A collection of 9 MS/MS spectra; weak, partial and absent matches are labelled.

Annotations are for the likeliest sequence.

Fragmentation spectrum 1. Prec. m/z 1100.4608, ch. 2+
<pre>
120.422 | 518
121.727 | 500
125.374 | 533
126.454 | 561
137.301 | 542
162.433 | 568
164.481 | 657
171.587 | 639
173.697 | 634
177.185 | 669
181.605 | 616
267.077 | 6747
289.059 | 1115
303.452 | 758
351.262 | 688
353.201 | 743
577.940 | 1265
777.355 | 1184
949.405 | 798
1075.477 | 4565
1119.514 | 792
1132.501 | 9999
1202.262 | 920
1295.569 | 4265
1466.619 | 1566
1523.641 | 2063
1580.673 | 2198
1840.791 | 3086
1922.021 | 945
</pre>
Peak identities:
- y9+, 777.355
- y13+, 1075.477
- y14+, 1132.501
- y15+, 1295.569
- y17+, 1466.619
- y18+, 1523.641
- y19+, 1580.673
- y21+, 1840.791
- y22++, 949.405
Match: NMGGPYGGGNYGPGGSGGSGGYGGR[+10.0083] (prob. 90%)
Chemical formula: C84[13C]6H128N26[15N]4O33S
Calculated mass: 2198.9063 Da
Error: +0.3 ppm
Backbone bonds with an ion: 9 of 24
Protein's organism: Homo sapiens
Precursor neutral mass: 2198.907 Da

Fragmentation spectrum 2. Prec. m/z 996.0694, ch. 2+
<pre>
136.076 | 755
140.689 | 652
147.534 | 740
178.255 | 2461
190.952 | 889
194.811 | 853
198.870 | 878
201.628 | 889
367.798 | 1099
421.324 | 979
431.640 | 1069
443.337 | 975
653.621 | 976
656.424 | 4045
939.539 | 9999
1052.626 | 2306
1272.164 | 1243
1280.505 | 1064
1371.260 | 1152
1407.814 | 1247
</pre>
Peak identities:
- y6+, 656.424
- y9+, 939.539
- y10+, 1052.626
- y13+, 1407.814
Match: LLDLENIQIPDAPPPIPK[+8.0142] (prob. 60%)
Precursor neutral mass: 1990.124 Da

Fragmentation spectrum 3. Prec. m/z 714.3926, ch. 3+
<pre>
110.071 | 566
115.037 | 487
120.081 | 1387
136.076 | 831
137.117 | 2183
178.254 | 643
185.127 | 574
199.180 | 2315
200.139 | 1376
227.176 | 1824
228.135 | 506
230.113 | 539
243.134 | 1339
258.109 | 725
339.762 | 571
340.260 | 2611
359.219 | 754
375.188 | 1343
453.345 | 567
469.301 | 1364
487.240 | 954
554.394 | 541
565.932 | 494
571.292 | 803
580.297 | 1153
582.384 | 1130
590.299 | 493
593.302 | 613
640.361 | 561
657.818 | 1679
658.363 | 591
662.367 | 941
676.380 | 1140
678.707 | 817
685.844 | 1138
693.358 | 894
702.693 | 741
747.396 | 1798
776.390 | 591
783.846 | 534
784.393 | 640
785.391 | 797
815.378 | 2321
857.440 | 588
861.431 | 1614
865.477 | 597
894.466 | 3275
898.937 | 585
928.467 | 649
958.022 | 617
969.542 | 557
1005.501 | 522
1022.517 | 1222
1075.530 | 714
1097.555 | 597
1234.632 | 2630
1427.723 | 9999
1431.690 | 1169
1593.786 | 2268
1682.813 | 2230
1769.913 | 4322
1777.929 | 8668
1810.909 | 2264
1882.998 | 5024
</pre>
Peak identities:
- y1+, 185.127
- y7+, 815.378
- y8+, 928.467
- y9+, 1075.530
- y12+, 1431.690
- y13++, 784.393
- y15+, 1777.929
- y17+++, 676.380
- b2+, 228.135
- a2+, 200.139
- immonium F, 120.081
Match: NLK[+8.0142]PIK[+8.0142]PMQFLGDEETVR[+10.0083] (prob. 90%)
Chemical formula: C76[13C]18H155N17[15N]8O28S
Calculated mass: 2140.1561 Da
Error: -0.0 ppm
Backbone bonds with an ion: 9 of 17
Protein's organism: Homo sapiens
Precursor neutral mass: 2140.156 Da

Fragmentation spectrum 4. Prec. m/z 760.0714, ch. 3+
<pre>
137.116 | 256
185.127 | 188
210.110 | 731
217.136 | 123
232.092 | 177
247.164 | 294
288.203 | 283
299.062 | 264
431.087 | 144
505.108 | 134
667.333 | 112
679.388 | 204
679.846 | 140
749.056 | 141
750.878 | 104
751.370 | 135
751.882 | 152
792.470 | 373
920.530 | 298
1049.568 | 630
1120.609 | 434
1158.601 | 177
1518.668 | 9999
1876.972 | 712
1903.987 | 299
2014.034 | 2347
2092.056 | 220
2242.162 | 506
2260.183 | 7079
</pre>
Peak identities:
- y1+, 185.127
- y5+, 679.388
- y6+, 792.470
- y7+, 920.530
- y8+, 1049.568
- y9+, 1120.609
- y16+, 1876.972
- y17+, 2014.034
- b10+, 1158.601
- b12++, 679.846
- b2-H2O+, 247.164
Match: QK[+8.0142]HSQAVEELAEQLEQTK[+8.0142]R[+10.0083] (prob. 90%)
Chemical formula: C76[13C]18H158N22[15N]8O34
Calculated mass: 2277.1923 Da
Error: +0.0 ppm
Backbone bonds with an ion: 8 of 18
Protein's organism: Homo sapiens
Precursor neutral mass: 2277.192 Da

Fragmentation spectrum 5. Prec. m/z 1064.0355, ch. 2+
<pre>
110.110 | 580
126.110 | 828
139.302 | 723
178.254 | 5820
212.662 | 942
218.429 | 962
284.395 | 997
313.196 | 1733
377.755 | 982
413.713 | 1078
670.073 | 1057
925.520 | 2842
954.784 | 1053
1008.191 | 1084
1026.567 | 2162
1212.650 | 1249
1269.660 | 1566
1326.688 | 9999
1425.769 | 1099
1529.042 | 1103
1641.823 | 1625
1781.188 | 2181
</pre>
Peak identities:
- y3+, 313.196
- y10+, 925.520
- y11+, 1026.567
- y12+, 1212.650
- y13+, 1269.660
- y14+, 1326.688
- y15+, 1425.769
- y17+, 1641.823
Match: EIGWTDVGGWTGQGGSILGTK[+8.0142] (prob. 90%)
Chemical formula: C88[13C]6H143N23[15N]2O31
Calculated mass: 2126.0524 Da
Error: +1.9 ppm
Backbone bonds with an ion: 8 of 20
Protein's organism: Homo sapiens
Precursor neutral mass: 2126.056 Da

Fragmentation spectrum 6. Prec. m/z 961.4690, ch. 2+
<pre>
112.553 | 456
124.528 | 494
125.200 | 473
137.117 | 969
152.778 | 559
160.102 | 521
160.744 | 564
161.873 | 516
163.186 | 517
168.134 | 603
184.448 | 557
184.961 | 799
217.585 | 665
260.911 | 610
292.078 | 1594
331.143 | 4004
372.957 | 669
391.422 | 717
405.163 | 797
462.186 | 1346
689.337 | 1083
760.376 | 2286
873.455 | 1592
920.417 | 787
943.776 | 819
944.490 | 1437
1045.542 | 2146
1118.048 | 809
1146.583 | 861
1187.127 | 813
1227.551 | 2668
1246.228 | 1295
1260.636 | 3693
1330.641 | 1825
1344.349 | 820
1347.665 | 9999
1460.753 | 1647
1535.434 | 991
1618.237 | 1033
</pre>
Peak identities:
- y5+, 689.337
- y6+, 760.376
- y7+, 873.455
- y8+, 944.490
- y9+, 1045.542
- y10+, 1146.583
- y11+, 1260.636
- y12+, 1347.665
- y13+, 1460.753
- b3+, 331.143
- b4+, 462.186
- y12-NH3+, 1330.641
- internal-C[+57.0215]M, 292.078
- internal-C[+57.0215]ML, 405.163
Match: AVC[+57.0215]MLSNTTAIAE[+57.0215]AWAR (prob. 70%)
Precursor neutral mass: 1920.923 Da

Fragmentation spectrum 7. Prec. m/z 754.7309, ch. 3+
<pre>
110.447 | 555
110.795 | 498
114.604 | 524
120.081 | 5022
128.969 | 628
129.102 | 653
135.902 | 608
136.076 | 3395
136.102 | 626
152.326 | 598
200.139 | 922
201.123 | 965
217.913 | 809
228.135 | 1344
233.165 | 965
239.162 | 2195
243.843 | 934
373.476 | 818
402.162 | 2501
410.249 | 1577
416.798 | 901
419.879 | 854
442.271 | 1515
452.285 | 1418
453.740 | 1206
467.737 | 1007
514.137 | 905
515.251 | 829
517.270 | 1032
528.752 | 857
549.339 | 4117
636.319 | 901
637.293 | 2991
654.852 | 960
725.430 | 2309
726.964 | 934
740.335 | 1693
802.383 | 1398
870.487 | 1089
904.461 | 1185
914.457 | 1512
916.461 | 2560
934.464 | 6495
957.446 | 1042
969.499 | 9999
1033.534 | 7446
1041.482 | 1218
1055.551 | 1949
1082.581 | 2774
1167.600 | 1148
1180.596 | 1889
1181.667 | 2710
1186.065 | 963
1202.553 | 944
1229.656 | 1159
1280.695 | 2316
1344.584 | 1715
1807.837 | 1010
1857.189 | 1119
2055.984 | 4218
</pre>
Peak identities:
- y7+, 725.430
- y9+, 969.499
- y10+, 1082.581
- y11+, 1229.656
- b6+, 637.293
- b9+, 934.464
- b9++, 467.737
- b10+, 1033.534
- b10++, 517.270
- b11+, 1180.596
- b9-H2O+, 916.461
- internal-SI, 201.123
- immonium F, 120.081
Match: VAEEHAPSIVFIDEIDAIGTK[+8.0142] (prob. 90%)
Chemical formula: C95[13C]6H160N22[15N]2O34
Calculated mass: 2261.1671 Da
Error: +1.7 ppm
Backbone bonds with an ion: 6 of 20
Protein's organism: Homo sapiens
Precursor neutral mass: 2261.171 Da

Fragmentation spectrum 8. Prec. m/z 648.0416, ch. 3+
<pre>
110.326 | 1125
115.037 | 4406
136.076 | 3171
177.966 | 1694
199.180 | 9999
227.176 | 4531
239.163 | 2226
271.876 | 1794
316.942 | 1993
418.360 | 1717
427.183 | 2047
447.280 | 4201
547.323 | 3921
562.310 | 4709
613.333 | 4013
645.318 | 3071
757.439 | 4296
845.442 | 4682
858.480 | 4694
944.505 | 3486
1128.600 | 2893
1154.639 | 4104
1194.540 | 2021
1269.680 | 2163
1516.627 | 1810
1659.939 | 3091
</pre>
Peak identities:
- y5+, 645.318
- y7+, 845.442
- y8+, 944.505
- y10+, 1154.639
- y11+, 1269.680
- y15++, 858.480
- b2+, 227.176
- a2+, 199.180
- internal-PNK[+8.0142]V, 447.280
- internal-PNK[+8.0142]VD, 562.310
Match: ILPNK[+8.0142]VDPLVSLMMVEK[+8.0142] (prob. 90%)
Chemical formula: C75[13C]12H152N16[15N]4O24S2
Calculated mass: 1941.1014 Da
Error: +0.8 ppm
Backbone bonds with an ion: 6 of 16
Protein's organism: Homo sapiens
Precursor neutral mass: 1941.103 Da

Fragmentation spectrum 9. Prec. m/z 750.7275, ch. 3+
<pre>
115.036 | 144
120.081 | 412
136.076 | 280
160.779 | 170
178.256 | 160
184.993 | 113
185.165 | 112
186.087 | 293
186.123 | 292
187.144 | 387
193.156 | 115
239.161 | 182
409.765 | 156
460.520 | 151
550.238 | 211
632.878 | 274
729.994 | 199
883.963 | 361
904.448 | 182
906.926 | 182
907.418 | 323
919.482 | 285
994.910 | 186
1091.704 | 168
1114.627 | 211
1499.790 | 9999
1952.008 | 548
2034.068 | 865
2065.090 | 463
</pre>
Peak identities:
- y15++, 883.963
- y16++, 919.482
- y17+, 1952.008
- y18+, 2065.090
- b2+, 186.087
- immonium F, 120.081
Match: GQLNADEISLR[+10.0083]PAQSFLMNK[+8.0142] (prob. 60%)
Precursor neutral mass: 2249.161 Da

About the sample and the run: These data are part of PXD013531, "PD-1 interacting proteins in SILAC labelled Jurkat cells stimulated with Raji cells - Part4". Source organism: Homo sapiens. For digestion, trypsin was used. Spectra from Orbitrap Fusion Lumos. Charge deconvolution was applied to those fragments whose charge was readable.